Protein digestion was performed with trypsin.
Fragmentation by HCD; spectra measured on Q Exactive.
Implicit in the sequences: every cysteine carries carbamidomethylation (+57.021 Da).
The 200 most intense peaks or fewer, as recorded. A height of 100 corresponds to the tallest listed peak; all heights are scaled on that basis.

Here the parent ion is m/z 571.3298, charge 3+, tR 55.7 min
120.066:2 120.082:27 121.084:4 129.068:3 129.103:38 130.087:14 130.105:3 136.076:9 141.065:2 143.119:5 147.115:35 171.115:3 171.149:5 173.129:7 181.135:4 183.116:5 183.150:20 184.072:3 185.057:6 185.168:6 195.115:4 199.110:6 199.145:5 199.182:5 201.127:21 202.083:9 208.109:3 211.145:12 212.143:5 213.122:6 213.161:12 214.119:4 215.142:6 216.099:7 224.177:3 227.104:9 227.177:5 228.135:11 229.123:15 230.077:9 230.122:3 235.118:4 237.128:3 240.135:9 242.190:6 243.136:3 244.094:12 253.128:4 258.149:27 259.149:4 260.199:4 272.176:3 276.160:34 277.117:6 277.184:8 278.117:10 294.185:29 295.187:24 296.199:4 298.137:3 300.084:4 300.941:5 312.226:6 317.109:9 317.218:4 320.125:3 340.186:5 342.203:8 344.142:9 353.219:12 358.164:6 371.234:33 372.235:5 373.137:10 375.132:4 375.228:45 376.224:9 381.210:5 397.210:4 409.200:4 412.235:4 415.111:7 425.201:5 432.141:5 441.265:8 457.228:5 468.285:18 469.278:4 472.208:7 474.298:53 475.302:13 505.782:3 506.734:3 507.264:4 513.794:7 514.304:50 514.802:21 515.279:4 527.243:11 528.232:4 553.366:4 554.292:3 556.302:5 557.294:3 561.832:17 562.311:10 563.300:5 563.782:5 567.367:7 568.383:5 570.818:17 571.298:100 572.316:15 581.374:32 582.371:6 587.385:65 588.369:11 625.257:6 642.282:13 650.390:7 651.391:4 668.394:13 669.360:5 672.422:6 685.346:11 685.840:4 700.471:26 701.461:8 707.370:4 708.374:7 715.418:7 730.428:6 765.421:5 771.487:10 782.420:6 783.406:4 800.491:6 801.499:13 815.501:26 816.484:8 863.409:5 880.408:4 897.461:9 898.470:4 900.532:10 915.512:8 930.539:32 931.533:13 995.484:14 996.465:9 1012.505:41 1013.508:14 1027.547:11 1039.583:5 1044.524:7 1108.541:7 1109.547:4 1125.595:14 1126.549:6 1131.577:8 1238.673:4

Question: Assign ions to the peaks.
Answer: {"147.115": "y1", "276.160": "y2", "375.228": "y3", "474.298": "y4", "587.385": "y5", "700.471": "y6", "815.501": "y7", "930.539": "y8", "242.190": "b2", "371.234": "b3", "468.285": "b4", "581.374": "b5", "1012.505": "b9", "1125.595": "b10", "563.300": "b10^2", "1238.673": "b11", "129.103": "y1-H2O", "130.087": "y1-NH3", "258.149": "y2-H2O", "1027.547": "y9-NH3", "557.294": "y10-H2O^2", "224.177": "b2-H2O", "353.219": "b3-H2O", "650.390": "b6-H2O", "765.421": "b7-NH3", "995.484": "b9-NH3", "554.292": "b10-H2O^2", "173.129": "internal IS-CO", "183.116": "internal IS-H2O", "183.150": "internal PI-CO", "185.168": "internal LV-CO", "199.110": "internal EP-CO", "199.145": "internal VV", "199.182": "internal LL-CO", "201.127": "internal IS", "202.083": "internal SN", "211.145": "internal PI", "213.161": "internal LV", "215.142": "internal LE-CO", "227.104": "internal EP", "227.177": "internal LL", "229.123": "internal DL", "243.136": "internal LE", "432.141": "internal SNDD", "642.282": "internal PISNDD", "130.105": "y1-H2O+i", "259.149": "y2-H2O+i", "372.235": "b3+i", "475.302": "y4+i", "651.391": "b6-H2O+i", "1013.508": "b9+i"}

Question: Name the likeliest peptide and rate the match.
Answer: KLEPISNDDLLVVEK (99%)

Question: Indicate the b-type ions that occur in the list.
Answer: b2, b3, b4, b5, b9, b10 and b11.